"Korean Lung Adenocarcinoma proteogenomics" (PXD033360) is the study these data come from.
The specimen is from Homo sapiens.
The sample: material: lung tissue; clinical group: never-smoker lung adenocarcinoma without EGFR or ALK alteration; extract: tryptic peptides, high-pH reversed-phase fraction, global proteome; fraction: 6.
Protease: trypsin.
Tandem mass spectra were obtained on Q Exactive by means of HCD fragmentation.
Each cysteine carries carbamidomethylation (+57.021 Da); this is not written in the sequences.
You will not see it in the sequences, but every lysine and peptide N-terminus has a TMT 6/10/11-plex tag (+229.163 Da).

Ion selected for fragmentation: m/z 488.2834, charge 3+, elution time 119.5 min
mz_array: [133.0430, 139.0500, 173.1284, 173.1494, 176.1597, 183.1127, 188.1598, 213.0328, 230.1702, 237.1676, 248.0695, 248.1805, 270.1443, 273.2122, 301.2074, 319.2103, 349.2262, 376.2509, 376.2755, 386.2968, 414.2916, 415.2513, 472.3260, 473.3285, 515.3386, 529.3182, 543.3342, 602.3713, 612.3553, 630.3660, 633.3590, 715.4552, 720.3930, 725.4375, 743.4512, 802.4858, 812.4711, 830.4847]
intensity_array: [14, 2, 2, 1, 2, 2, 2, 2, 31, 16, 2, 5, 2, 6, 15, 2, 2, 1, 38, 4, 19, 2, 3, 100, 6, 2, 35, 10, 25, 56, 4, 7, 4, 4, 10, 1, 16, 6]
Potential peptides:
#1 ALESLSCPK (confidence 0.99)
Modifications: only the fixed ones | Chemical formula: C58[13C]8H113N13[15N]2O19S | Theoretical neutral mass: 1461.8267 Da | Error: +1.1 ppm | Bonds covered: 8 of 8 | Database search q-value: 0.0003 | Protein: GDH/6PGL endoplasmic bifunctional protein (H6PD, O95479) | Position in protein: 80-88 | Order not fixed by the main ion series: none
Assigned peaks: {"Imm-C(cam)": 133.0430, "cleaved tag": 230.1702, "y2++": 237.1676, "internal SC": 248.0695, "a1": 273.2122, "b1": 301.2074, "y1": 376.2755, "a2": 386.2968, "b2": 414.2916, "y2": 473.3285, "a3": 515.3386, "b3": 543.3342, "a4": 602.3713, "b4-H2O": 612.3553, "b4": 630.3660, "y3": 633.3590, "a5": 715.4552, "y4": 720.3930, "b5-H2O": 725.4375, "b5": 743.4512, "a6": 802.4858, "b6-H2O": 812.4711, "b6": 830.4847}